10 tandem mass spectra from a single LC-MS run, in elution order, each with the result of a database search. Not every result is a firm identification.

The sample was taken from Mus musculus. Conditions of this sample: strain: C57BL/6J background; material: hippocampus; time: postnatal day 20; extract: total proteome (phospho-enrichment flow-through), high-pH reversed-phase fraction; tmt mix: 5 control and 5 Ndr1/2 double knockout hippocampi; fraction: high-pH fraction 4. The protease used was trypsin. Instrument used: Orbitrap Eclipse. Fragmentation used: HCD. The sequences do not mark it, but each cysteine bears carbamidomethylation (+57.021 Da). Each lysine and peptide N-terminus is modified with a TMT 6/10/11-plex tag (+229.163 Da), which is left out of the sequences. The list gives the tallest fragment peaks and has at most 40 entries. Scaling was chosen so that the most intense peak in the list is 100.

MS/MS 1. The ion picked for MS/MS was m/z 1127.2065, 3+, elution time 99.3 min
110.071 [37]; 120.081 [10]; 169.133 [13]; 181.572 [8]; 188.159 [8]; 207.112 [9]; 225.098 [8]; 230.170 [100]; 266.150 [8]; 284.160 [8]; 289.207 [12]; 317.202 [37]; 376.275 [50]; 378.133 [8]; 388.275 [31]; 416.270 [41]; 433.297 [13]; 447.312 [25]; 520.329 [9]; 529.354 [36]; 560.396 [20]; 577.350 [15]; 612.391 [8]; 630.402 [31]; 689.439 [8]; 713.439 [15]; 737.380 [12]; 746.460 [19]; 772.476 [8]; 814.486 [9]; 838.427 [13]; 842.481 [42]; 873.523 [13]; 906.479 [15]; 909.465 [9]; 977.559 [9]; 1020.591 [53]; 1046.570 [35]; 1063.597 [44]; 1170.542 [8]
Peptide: SVLTM[+15.9949]EPVSFENEHSYLCTATCGSGK as its M+1 isotope [very high]
Modified residues: oxidation on M5
Explained intensity: 67%
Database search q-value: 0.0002
Peak identities: 110.071 immonium H, 120.081 immonium F, 225.098 int. HS, 230.170 whole tag, 266.150 int. PVS-H2O, 284.160 int. PVS, 289.207 a1, 317.202 b1, 376.275 y1, 378.133 int. TM[+15.9949]E, 388.275 a2, 416.270 b2, 433.297 y2, 520.329 y3, 529.354 b3, 577.350 y4, 612.391 b4-H2O, 630.402 b4, 713.439 b5-CH4SO, 737.380 y5, 838.427 y6, 842.481 b6-CH4SO, 906.479 b6, 909.465 y7, 1170.542 y9

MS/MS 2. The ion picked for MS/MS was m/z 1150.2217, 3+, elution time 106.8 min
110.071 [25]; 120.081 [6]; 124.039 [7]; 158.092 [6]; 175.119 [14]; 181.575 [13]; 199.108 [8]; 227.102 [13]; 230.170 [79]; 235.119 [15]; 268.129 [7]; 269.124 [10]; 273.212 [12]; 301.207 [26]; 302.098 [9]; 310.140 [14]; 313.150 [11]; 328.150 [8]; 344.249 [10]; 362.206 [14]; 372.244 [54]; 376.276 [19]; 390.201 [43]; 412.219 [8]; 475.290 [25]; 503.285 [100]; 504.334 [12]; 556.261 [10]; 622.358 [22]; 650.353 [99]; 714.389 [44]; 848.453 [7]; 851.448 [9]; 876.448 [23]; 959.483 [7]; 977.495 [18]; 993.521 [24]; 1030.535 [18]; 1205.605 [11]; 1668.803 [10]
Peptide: AAMFPETLDEGM[+15.9949]QIPSTQFDAAHPTNVQR as its M+1 isotope [high]
Modified residues: oxidation on M12
Explained intensity: 83%
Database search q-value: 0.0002
Peak identities: 110.071 immonium H, 120.081 immonium F, 158.092 y1-NH3, 175.119 y1, 199.108 int. PT, 227.102 int. PE, 230.170 whole tag, 235.119 int. HP, 273.212 a1, 301.207 b1, 302.098 int. DEG, 310.140 int. PET-H2O, 313.150 int. PTN, 328.150 int. PET, 344.249 a2, 372.244 b2, 412.219 int. PTNV, 475.290 a3, 503.285 b3, 556.261 int. PETLD, 622.358 a4, 650.353 b4, 714.389 y6, 848.453 a6, 851.448 y7, 876.448 b6, 959.483 b7-H2O, 977.495 b7, 993.521 y9, 1205.605 b9, 1668.803 y15

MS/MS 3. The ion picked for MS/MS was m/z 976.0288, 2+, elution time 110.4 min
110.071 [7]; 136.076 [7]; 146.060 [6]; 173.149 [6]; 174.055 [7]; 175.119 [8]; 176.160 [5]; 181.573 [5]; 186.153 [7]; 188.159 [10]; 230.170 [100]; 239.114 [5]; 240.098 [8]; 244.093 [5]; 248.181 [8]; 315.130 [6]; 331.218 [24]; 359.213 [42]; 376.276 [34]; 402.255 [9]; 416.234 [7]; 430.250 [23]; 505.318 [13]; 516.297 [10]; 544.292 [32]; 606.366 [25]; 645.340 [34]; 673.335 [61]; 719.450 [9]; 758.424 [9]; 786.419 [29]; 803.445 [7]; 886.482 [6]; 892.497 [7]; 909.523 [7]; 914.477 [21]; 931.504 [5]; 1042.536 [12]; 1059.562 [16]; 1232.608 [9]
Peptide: EANELQQW[+3.9949]ITEK [high]
Modified residues: oxidation to kynurenine on W8
Explained intensity: 81%
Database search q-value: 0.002
Peak identities: 230.170 whole tag, 244.093 int. NE, 315.130 int. ANE, 331.218 a1, 359.213 b1, 376.276 y1, 402.255 a2, 430.250 b2, 505.318 y2, 516.297 a3, 544.292 b3, 606.366 y3, 645.340 a4, 673.335 b4, 719.450 y4, 758.424 a5, 786.419 b5, 886.482 a6, 892.497 y5-NH3, 909.523 y5, 914.477 b6, 1042.536 b7, 1232.608 b8

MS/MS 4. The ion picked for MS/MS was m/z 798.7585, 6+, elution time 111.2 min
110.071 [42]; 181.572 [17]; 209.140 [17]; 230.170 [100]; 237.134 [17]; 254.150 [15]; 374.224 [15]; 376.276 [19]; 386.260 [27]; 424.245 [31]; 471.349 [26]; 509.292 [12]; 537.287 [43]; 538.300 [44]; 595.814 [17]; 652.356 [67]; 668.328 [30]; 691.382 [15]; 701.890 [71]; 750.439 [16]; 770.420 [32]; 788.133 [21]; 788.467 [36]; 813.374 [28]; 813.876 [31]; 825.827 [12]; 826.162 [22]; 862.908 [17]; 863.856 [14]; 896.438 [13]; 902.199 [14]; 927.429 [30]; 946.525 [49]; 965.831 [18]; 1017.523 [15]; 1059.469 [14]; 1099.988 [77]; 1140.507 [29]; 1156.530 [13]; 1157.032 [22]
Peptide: GSYMEVEDNRSQVETEDLILKPGVVHVIDIDRGEEK as its M+1 isotope [very high]
Modified residues: only the fixed ones
Explained intensity: 91%
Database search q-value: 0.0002
Peak identities: 110.071 immonium H, 209.140 int. VH-CO, 230.170 whole tag, 237.134 int. VH, 254.150 int. PGV, 374.224 b2, 376.276 y1, 424.245 y5++, 471.349 int. LK, 509.292 a3, 537.287 b3, 538.300 y7++, 595.814 y8++, 652.356 y9++, 668.328 b4, 691.382 y4, 701.890 y10++, 750.439 y16+++, 770.420 y11++, 788.133 y17+++, 788.467 y17+++ M+1, 813.374 b12++, 813.876 b12++ M+1, 825.827 y18+++, 826.162 y18+++ M+1, 862.908 b13++, 896.438 b6, 927.429 b14++, 946.525 y15++, 965.831 b21+++, 1099.988 b17++, 1140.507 b8, 1156.530 b18++, 1157.032 b18++ M+1

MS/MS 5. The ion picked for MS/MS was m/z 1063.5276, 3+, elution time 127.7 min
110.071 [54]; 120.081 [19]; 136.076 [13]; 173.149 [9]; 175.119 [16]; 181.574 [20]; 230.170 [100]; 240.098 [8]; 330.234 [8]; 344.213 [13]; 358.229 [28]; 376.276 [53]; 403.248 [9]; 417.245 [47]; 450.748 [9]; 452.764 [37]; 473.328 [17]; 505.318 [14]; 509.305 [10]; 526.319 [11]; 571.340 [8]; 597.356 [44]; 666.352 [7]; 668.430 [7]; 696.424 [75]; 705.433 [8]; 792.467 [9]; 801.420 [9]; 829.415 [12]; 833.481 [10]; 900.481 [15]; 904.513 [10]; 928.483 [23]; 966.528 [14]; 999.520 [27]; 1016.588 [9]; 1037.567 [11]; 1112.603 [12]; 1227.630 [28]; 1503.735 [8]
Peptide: QPAAVHALIDETQNCDDIAM[+15.9949]NFLVTR as its M+1 isotope [high]
Modified residues: oxidation on M20
Explained intensity: 58%
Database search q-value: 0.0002
Peak identities: 110.071 immonium H, 120.081 immonium F, 175.119 y1, 230.170 whole tag, 330.234 a1, 358.229 b1, 417.245 b6++, 452.764 b7++, 509.305 b8++, 526.319 b3, 597.356 b4, 668.430 a5, 696.424 b5, 833.481 b6, 904.513 b7, 1016.588 y9-CH4SO

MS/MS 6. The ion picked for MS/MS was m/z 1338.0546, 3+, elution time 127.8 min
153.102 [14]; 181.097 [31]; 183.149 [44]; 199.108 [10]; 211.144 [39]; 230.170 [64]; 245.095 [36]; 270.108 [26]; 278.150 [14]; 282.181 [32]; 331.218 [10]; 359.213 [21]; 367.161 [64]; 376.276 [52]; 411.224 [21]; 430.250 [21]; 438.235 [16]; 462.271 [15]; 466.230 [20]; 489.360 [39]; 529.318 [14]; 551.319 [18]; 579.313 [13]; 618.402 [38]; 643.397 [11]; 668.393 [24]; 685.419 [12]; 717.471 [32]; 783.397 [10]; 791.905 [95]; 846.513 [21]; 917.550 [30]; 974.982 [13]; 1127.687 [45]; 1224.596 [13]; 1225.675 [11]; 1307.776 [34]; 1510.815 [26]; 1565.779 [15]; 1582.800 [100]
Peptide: EAVRPSAVGEGQGDPPGDVLPTPLAPM[+15.9949]PLAEVELK as its M+1 isotope [moderate]
Peak identities: 181.097 int. PT-H2O, 183.149 int. LP-CO, 199.108 int. PT, 211.144 int. LP, 230.170 whole tag, 245.095 int. PM[+15.9949], 270.108 int. GDP, 282.181 int. PLA, 331.218 a1, 359.213 b1, 367.161 int. GDPP, 376.276 y1, 411.224 int. PLAE, 430.250 b2, 466.230 int. PPGDV, 489.360 y2, 529.318 b3, 579.313 int. PPGDVL, 618.402 y3, 668.393 b4-NH3, 685.419 b4, 717.471 y4, 783.397 b14-NH3++, 791.905 b14++, 846.513 y5, 917.550 y6, 974.982 b18++, 1127.687 y8, 1225.675 b10, 1307.776 y10-CH4SO, 1565.779 b14-NH3, 1582.800 b14

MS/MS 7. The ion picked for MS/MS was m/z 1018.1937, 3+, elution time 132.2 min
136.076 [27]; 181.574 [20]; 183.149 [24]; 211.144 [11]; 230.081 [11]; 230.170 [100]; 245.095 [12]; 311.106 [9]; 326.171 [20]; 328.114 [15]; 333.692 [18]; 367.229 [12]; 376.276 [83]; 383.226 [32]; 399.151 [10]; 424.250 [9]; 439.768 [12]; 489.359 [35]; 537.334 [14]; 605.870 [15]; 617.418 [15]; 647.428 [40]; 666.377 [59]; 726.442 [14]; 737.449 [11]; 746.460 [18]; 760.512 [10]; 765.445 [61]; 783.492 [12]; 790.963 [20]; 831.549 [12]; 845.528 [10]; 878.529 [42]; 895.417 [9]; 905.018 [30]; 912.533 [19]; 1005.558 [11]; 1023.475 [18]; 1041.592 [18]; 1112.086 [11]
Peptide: HGLEVIYM[+15.9949]IEPIDEYCVQ[+0.9840]QLK [high]
Modified residues: oxidation on M8 and deamidation on Q18
Explained intensity: 70%
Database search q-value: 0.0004
Peak identities: 136.076 immonium Y, 183.149 int. PI-CO, 211.144 int. PI, 230.170 whole tag, 311.106 int. YM[+15.9949], 326.171 int. PID, 333.692 b4++, 367.229 b1, 376.276 y1, 383.226 b5++, 424.250 b2, 439.768 b6++, 489.359 y2, 537.334 b3, 617.418 y3, 666.377 b4, 737.449 a5, 746.460 y4, 765.445 b5, 845.528 y5, 878.529 b6, 1005.558 y6, 1041.592 b7

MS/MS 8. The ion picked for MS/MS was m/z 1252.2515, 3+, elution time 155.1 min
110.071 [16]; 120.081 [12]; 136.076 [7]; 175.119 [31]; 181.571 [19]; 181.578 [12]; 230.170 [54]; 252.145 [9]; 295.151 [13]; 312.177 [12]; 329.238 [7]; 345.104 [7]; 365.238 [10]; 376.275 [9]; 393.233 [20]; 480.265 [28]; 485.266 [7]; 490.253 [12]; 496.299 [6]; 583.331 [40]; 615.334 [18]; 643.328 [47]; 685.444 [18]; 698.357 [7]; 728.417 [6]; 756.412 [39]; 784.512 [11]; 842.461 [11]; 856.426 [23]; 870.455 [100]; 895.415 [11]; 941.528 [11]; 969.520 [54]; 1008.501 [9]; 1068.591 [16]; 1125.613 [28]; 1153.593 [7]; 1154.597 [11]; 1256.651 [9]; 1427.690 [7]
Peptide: YSYLNVVGMVGSIDNDFCGTDM[+15.9949]TIGTDSALHR as its M+1 isotope [moderate] / YSYLNVVGMVGSIDNDFCGTDM[+15.9949]ITGTDSALHR as its M+1 isotope [very low] / YSYLNVVGM[+15.9949]VGSIDNDFCGTDMTIGTDSALHR as its M+1 isotope [very low]
Peak identities, assuming the first: 110.071 immonium H, 120.081 immonium F, 136.076 immonium Y, 175.119 y1, 230.170 whole tag, 295.151 y2-NH3, 312.177 y2, 345.104 int. DND, 365.238 a1, 393.233 b1, 480.265 b2, 496.299 y4, 583.331 y5, 615.334 a3, 643.328 b3, 698.357 y6, 728.417 a4, 756.412 b4, 842.461 a5, 856.426 y8, 870.455 b5, 941.528 a6, 969.520 b6, 1068.591 b7, 1125.613 b8, 1153.593 y11-CH4SO, 1154.597 y11-CH4SO M+1, 1256.651 b9

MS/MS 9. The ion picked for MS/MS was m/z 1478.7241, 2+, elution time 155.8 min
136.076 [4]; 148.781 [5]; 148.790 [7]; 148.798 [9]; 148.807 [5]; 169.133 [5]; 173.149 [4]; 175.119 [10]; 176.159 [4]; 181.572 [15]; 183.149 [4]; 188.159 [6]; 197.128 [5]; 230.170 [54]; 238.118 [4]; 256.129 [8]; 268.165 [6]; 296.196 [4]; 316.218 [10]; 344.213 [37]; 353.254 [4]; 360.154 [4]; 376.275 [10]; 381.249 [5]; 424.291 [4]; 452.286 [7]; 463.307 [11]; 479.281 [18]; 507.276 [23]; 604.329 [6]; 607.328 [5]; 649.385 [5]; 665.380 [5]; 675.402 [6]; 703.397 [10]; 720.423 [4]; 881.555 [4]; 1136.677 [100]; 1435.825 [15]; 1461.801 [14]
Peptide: NYPVVSIEDPFDQDDW[+15.9949]AAWSK [very low]
Peak identities: 136.076 immonium Y, 230.170 whole tag, 296.196 int. PVV, 316.218 a1, 344.213 b1, 360.154 int. DPF, 376.275 y1, 463.307 y2, 479.281 a2, 507.276 b2, 604.329 b3, 649.385 y3, 675.402 a4, 703.397 b4, 720.423 y4

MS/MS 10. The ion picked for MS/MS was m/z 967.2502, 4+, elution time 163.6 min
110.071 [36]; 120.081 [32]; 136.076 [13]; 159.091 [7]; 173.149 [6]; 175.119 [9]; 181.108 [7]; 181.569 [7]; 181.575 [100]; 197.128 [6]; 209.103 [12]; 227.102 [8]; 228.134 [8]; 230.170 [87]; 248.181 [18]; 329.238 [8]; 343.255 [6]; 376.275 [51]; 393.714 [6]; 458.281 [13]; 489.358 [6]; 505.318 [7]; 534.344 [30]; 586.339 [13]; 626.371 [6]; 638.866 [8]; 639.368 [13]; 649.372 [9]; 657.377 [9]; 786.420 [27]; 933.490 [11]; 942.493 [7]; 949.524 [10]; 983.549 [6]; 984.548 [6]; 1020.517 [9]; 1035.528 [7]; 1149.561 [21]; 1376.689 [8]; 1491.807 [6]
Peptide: VEQAEFSELNLVAHADGTYAVDMQVLRN[+0.9840]GTK as its M+1 isotope [high]
Modified residues: deamidation on N28
Explained intensity: 64%
Peak identities: 110.071 immonium H, 120.081 immonium F, 136.076 immonium Y, 181.108 int. AH-CO, 209.103 int. AH, 228.134 int. LN, 230.170 whole tag, 329.238 b1, 376.275 y1, 458.281 b2, 534.344 y3, 586.339 b3, 638.866 y9++, 639.368 b4-H2O, 649.372 y4, 657.377 b4, 786.420 b5, 933.490 b6, 1020.517 b7, 1149.561 b8, 1376.689 b10